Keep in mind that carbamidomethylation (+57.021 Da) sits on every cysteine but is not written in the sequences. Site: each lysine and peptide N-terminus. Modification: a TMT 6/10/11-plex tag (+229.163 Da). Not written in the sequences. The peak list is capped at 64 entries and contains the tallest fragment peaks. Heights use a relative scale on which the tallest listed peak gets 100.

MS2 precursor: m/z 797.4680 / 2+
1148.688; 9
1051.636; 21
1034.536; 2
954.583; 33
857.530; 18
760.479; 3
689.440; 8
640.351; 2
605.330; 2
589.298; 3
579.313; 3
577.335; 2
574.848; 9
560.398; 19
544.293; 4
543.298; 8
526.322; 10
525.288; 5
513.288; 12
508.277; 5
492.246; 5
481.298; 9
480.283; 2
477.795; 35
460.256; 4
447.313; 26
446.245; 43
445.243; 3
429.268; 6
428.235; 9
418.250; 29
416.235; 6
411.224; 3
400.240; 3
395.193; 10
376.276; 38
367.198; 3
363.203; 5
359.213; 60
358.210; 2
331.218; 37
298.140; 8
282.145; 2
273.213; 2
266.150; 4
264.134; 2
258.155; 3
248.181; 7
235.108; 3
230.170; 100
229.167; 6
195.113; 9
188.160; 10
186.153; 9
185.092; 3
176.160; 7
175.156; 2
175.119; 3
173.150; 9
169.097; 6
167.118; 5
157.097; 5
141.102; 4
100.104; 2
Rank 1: ESPPPPAELAK [0.99]
PTMs: only the fixed ones; Precursor mass error: +2.2 ppm; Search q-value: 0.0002; Source protein: Pyruvate dehydrogenase E1, alpha subunit (EHUX00137_LOCUS46395, R1B9S2)
Fragment ions:
- 230.170: intact tag
- 359.213: b1
- 446.245: b2
- 376.276: y1
- 331.218: a1
- 477.795: y7^2+
- 954.583: y7
- 418.250: a2
- 447.313: y2
- 1051.636: y8
- 560.398: y3
- 857.530: y6
- 526.322: y8^2+
- 395.193: int PPAE
- 574.848: y9^2+
- 195.113: int PP
- 1148.688: y9
- 428.235: b2-H2O
- 543.298: b3
- 689.440: y4
- 298.140: int PAE
- 429.268: y6^2+
- 169.097: int PA
- 167.118: int PP-CO
- 363.203: int PPPA
- 157.097: int SP-CO
- 525.288: b3-H2O
- 492.246: int PPPAE
- 508.277: int PPAEL
- 266.150: int PPA
- 141.102: int PA-CO
- 460.256: int PPPPA
- 579.313: int PPAELA
- 760.479: y5
- 589.298: int PPPPAE
- 185.092: int SP
- 411.224: int PAEL
- 264.134: int SPP-H2O
- 282.145: int SPP
- 1034.536: b8
- 605.330: int PPPAEL
- 640.351: b4

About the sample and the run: Sample from Emiliania huxleyi. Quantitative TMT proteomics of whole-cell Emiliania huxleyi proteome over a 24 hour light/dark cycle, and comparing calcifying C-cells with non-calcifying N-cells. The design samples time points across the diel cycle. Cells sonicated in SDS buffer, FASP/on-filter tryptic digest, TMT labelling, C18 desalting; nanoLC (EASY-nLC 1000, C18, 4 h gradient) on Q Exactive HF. The proteins underwent trypsin digestion. For these measurements the instrument was Q Exactive HF and fragmentation was done by HCD.